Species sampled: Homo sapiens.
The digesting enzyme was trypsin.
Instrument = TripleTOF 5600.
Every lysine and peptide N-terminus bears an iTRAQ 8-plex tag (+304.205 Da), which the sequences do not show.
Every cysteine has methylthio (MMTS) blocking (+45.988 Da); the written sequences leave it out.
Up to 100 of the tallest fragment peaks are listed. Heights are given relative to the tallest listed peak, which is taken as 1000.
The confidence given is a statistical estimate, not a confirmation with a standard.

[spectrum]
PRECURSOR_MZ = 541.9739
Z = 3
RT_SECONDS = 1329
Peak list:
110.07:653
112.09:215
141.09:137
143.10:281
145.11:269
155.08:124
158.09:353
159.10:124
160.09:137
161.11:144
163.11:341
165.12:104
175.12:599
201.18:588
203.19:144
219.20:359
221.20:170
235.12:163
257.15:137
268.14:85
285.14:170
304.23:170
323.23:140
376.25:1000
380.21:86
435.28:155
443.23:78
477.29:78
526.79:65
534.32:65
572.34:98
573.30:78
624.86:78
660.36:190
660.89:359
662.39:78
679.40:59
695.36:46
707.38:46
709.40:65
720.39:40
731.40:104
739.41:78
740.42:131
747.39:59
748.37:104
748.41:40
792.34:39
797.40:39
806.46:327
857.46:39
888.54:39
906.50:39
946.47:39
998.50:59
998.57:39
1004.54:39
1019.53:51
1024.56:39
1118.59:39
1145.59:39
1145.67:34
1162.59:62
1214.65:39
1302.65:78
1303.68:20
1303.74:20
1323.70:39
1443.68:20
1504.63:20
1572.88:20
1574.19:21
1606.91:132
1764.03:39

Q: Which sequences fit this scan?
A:
1. ATGQRPHHFLR [0.90]

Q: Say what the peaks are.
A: 376.25 = b1, 110.07 = imm H, 158.09 = y1-NH3, 806.46 = y6, 435.28 = y3, 443.23 = int(TGQR), 477.29 = b2, 526.79 = b7++, 534.32 = b3

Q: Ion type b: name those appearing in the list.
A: b1, b2, b3 and b7.

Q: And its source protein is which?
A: Tryptophan--tRNA ligase, cytoplasmic (WARS1, P23381), residues 123 to 133.

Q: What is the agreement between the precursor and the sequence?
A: A theoretical m/z of 541.9760 puts the error at -3.8 ppm.

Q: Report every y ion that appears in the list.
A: y3 and y6.